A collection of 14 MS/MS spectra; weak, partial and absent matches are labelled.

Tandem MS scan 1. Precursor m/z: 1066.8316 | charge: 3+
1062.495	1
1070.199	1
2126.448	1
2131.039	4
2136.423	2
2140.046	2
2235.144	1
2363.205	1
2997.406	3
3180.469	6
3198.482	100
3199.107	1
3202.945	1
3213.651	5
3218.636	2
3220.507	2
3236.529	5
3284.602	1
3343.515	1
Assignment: AESC[+57.0215]DC[+57.0215]LQGFQLTHSLGGGTGSGM[+15.9949]GTLLISK, probability 0.60
Fragment ions: 2235.14 y23, 2363.21 y24, 3198.48 p

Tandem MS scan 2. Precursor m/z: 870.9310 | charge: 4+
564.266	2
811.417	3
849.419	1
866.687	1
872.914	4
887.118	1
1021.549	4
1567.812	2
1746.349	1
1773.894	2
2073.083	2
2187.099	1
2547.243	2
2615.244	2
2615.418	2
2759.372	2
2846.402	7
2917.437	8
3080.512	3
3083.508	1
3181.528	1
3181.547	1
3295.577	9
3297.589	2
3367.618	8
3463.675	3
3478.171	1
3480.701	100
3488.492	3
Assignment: IADTYASTIGHYDINAHAC[+57.0215]VTGKPISQGGIHGR, probability 0.90
Molecular formula: C150H234N46O48S
Precursor error: -1.6 ppm
Peptide ends: one end was not made by the enzyme
Fragment ions: 564.27 b5, 811.42 y8, 1021.55 y10, 2073.08 y20, 2759.37 y26, 2846.40 y27, 2917.44 y28, 3080.51 y29, 3181.55 y30, 3367.62 y32, 3480.70 p

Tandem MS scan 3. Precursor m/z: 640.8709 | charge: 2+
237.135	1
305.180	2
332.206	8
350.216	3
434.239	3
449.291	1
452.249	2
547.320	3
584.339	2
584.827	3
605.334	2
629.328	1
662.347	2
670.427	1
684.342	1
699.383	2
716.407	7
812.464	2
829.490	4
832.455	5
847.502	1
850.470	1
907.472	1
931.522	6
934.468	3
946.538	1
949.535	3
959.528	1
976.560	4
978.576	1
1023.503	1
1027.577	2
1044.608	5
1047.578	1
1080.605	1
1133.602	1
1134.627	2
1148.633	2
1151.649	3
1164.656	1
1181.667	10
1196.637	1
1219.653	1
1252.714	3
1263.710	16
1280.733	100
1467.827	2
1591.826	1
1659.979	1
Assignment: VHLVGID[-18.0106]IFTGK, probability 0.90
Molecular formula: C61H97N15O15
Precursor error: -1.3 ppm
Fragment ions: 237.14 b2, 305.18 y3, 332.21 b3-H2O, 350.22 b3, 434.24 y4-H2O, 452.25 y4, 547.32 y5-H2O, 662.35 y6, 716.41 b7, 829.49 b8, 832.46 y8, 931.52 y9, 976.56 b9, 1027.58 y10-NH3, 1044.61 y10, 1134.63 b11, 1181.67 y11, 1280.73 p

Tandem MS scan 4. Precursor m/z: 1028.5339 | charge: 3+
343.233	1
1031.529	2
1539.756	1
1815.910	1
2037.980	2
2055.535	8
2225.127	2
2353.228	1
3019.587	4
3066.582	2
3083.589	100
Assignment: FNQVEIKPEM[+15.9949]IGHYLGEFSITYKPVK, probability 0.60
Fragment ions: 343.23 y3, 1539.76 b13, 1815.91 b15, 2225.13 y19, 2353.23 y20, 3083.59 p

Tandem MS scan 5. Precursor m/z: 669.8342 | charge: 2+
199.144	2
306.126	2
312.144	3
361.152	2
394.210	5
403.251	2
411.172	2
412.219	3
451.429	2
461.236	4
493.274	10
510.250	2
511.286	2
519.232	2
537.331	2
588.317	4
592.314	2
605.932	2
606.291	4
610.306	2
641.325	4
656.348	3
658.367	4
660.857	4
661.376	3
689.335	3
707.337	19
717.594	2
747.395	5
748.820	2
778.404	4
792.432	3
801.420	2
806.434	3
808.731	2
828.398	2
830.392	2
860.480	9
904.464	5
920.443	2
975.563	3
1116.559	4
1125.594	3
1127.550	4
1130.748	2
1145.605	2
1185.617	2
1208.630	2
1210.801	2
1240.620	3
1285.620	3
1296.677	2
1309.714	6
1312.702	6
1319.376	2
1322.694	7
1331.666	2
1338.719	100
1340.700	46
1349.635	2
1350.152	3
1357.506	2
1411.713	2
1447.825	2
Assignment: VNPTVFFDITAD, probability 0.80
Fragment ions: 306.13 y3, 394.21 b4-H2O, 412.22 b4, 493.27 b5-H2O, 511.29 b5, 641.33 b6-NH3, 658.37 b6, 920.44 b8, 1116.56 b10-H2O

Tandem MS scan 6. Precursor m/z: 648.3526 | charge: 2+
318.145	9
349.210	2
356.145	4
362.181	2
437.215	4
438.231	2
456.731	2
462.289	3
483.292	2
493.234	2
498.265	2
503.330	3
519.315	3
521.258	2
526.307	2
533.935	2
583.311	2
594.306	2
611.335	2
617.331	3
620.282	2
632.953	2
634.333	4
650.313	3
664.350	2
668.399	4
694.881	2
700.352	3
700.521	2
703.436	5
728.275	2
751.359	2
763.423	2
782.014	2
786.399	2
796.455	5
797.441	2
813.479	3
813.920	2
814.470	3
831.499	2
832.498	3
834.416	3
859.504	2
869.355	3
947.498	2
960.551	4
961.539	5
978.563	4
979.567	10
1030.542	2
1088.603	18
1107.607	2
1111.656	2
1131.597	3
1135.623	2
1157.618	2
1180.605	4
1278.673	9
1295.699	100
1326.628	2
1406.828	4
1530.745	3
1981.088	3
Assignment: T[-18.0106]SFFQALGITTK, probability 0.45; or TS[-18.0106]FFQALGITTK, probability 0.40
These differ only in where the modification sits.
Fragment ions, taking the likeliest candidate: 318.15 b3, 349.21 y3, 462.29 y4, 519.32 y5, 703.44 y7, 813.48 y8-H2O, 814.47 y8-NH3, 831.50 y8, 834.42 b8, 947.50 b9, 960.55 y9-H2O, 961.54 y9-NH3, 978.56 y9, 1030.54 b10-H2O, 1295.70 p

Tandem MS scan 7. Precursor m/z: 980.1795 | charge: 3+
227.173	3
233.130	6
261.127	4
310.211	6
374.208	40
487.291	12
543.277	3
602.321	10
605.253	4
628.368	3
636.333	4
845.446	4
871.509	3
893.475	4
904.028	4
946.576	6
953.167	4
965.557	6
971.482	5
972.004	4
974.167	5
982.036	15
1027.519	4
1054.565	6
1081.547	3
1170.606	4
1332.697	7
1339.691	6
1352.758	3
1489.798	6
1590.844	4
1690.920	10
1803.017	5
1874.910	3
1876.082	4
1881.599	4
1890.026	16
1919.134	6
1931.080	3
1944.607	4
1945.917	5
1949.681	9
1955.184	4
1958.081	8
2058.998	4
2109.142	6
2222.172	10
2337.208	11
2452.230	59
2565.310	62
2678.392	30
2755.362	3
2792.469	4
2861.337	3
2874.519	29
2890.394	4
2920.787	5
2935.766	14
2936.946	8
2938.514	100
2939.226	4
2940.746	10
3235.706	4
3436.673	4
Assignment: M[+15.9949]ILLDDNFASIVTGVEEGRLIFDNLK, probability 0.99
Molecular formula: C131H212N32O42S
Precursor error: +0.3 ppm
Peptide ends: one end was not made by the enzyme
Fragment ions: 227.17 internal IL, 233.13 a2, 261.13 b2, 310.21 b3-CH4SO, 374.21 b3, 487.29 b4, 602.32 b5, 636.33 y5, 845.45 y15^2+, 893.48 y16-NH3^2+, 974.17 p-H2O^3+, 1054.57 y19^2+, 1339.69 y24^2+, 1489.80 y13, 1590.84 y14, 1803.02 y16, 1890.03 y17, 2059.00 b19-H2O, 2222.17 y20, 2337.21 y21, 2452.23 y22, 2565.31 b23, 2678.39 y24, 2938.51 p

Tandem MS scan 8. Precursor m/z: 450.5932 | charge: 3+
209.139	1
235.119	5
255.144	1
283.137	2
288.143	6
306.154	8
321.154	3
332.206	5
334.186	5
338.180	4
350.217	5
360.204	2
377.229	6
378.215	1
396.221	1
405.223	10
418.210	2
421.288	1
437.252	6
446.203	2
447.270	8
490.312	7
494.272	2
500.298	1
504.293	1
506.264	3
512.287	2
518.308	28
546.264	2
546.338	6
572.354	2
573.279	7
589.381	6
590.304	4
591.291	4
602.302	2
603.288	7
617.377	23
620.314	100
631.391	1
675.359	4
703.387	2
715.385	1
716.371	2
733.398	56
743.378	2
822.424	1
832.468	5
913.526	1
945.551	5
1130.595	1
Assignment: APHVLVLGS[-18.0106]GVYR, probability 0.90
Molecular formula: C63H100N18O15
Precursor error: -2.8 ppm
Fragment ions: 235.12 internal PH, 288.14 b3-H2O, 306.15 b3, 321.15 y2-NH3, 334.19 internal PHV, 338.18 y2, 350.22 internal HVL, 377.23 a4, 405.22 b4, 437.25 y3, 447.27 internal PHVL, 490.31 a5, 494.27 y4, 500.30 b5-H2O, 518.31 b5, 546.26 y5-NH3, 546.34 internal PHVLV, 589.38 a6, 602.30 y6-H2O, 603.29 y6-NH3, 617.38 b6, 620.31 y6, 715.39 y7-H2O, 716.37 y7-NH3, 733.40 y7, 832.47 y8, 913.53 b10, 945.55 y9

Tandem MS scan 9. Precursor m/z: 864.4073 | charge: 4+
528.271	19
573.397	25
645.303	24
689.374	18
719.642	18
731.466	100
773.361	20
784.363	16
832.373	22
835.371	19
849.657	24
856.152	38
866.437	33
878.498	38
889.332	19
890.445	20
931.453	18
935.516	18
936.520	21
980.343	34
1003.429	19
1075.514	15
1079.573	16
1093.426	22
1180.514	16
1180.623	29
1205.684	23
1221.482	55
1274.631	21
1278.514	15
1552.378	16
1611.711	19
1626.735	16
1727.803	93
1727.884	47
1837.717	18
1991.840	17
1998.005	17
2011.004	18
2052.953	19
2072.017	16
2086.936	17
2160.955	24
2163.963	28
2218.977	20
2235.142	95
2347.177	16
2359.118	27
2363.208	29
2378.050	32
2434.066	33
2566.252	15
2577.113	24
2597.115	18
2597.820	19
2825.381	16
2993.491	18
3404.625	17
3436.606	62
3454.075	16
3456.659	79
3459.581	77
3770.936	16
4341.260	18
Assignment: no peptide assigned

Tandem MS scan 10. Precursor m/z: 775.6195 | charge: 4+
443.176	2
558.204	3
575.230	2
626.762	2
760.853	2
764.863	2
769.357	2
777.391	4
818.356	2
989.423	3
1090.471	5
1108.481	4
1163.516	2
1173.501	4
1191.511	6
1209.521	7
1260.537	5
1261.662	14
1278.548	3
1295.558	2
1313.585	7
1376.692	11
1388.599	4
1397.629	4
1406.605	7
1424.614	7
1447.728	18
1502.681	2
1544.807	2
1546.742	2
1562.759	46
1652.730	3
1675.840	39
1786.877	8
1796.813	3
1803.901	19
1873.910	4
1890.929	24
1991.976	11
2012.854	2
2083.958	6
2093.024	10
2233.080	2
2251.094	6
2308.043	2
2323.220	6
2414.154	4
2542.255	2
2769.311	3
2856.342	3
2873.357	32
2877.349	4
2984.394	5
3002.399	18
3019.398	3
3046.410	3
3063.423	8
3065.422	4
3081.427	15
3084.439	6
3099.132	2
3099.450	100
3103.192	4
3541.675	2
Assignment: no reliable match

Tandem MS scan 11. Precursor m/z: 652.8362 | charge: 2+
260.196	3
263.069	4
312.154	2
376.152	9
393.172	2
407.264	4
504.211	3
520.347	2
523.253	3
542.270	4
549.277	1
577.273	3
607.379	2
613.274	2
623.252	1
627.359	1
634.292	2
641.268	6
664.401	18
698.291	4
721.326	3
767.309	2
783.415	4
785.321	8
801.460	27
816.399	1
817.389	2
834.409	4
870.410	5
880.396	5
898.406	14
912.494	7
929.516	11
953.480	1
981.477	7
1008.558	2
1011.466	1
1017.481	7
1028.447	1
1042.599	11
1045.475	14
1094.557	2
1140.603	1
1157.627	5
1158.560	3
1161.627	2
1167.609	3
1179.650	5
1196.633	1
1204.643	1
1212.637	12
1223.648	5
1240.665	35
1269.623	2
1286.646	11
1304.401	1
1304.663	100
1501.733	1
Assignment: M[+15.9949]DLQHGSLFLK, probability 0.99
Molecular formula: C58H93N15O17S
Precursor error: -1.2 ppm
Peptide ends: one end was not made by the enzyme
Fragment ions: 260.20 y2, 263.07 b2, 312.15 b3-CH4SO, 376.15 b3, 407.26 y3, 504.21 b4, 520.35 y4, 577.27 b5-CH4SO, 607.38 y5, 613.27 a5, 634.29 b6-CH4SO, 641.27 b5, 664.40 y6, 698.29 b6, 721.33 b7-CH4SO, 767.31 b7-H2O, 785.32 b7, 801.46 y7, 834.41 b8-CH4SO, 870.41 a8, 880.40 b8-H2O, 898.41 b8, 912.49 y8-NH3, 929.52 y8, 981.48 b9-CH4SO, 1017.48 a9, 1028.45 b9-NH3, 1042.60 y9, 1045.48 b9, 1094.56 b10-CH4SO, 1140.60 y10-NH3, 1157.63 y10, 1158.56 b10, 1304.66 p

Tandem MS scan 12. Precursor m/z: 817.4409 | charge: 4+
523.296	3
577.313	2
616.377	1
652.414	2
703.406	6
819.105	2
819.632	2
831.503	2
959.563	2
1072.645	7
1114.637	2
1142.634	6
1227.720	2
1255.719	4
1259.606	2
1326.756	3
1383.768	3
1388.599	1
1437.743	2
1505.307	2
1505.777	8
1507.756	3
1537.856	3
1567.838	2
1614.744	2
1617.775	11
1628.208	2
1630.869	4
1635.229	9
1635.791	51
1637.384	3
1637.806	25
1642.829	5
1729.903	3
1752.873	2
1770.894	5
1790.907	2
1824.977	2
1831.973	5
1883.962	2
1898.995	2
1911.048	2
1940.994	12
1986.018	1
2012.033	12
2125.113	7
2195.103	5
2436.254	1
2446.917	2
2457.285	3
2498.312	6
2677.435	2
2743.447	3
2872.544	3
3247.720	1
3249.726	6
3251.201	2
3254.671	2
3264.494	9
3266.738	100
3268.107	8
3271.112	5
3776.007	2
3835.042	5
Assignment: GSIHKFVPYLIAGIQHSCQDIGAKSLTQVR, probability 0.99
Molecular formula: C146H236N42O41S
Precursor error: -1.5 ppm
Fragment ions: 523.30 b5, 616.38 y5, 703.41 y6, 831.50 y7, 959.56 y9, 1072.65 y10, 1114.64 a10, 1142.63 b10, 1227.72 a11, 1255.72 b11, 1326.76 b12, 1383.77 b13, 1505.31 y27^2+, 1505.78 y14, 1642.83 y15, 1752.87 y16-H2O, 1770.89 y16, 1831.97 b17-NH3, 1883.96 y17, 1940.99 y18, 2012.03 y19, 2125.11 y20, 2195.10 b20, 2436.25 b23, 2498.31 y23, 2872.54 y26, 3266.74 p

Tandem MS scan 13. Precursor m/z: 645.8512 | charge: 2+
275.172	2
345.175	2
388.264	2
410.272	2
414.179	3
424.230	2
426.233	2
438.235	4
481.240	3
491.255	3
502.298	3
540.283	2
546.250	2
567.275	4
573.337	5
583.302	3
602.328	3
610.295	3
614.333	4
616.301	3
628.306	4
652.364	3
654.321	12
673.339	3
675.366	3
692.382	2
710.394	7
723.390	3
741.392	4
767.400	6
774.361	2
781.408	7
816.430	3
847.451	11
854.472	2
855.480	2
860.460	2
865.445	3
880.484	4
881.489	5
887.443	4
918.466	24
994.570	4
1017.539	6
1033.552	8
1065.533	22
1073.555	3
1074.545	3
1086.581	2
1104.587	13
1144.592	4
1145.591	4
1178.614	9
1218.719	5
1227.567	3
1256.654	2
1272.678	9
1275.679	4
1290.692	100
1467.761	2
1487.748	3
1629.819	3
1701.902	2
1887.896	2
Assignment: SVASVHHANGLAK, probability 0.99
Molecular formula: C55H91N19O17
Precursor error: +3.0 ppm
Peptide ends: one end was not made by the enzyme
Fragment ions: 345.18 b4, 424.23 y8^2+, 426.23 b5-H2O, 502.30 y5, 573.34 y6, 602.33 y12^2+, 710.39 y7, 847.45 y8, 1033.55 y10, 1073.56 b11, 1086.58 y11-H2O, 1104.59 y11, 1144.59 b12, 1145.59 b12 iso1, 1290.69 p

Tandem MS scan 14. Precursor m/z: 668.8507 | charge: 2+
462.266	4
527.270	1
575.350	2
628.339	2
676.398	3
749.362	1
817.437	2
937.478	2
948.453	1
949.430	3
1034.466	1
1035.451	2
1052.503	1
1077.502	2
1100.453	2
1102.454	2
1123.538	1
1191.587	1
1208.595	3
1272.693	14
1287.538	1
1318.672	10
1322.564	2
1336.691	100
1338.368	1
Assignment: KPFM[+15.9949]TGAAEQIK, probability 0.90
Molecular formula: C59H97N15O18S
Precursor error: +0.9 ppm
Peptide ends: one end was not made by the enzyme
Fragment ions: 749.36 b7, 817.44 y8, 949.43 b9, 1077.50 b10, 1208.60 y11, 1336.69 p

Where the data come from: Organism of origin: Mus musculus. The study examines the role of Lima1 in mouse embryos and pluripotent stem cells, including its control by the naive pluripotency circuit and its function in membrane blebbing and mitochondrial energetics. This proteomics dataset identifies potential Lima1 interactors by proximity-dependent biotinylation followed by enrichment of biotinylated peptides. Proteins were proteolysed with trypsin. Source instrument: timsTOF Pro. Multiply charged fragments may be listed at their singly charged m/z, since the data were charge-deconvoluted.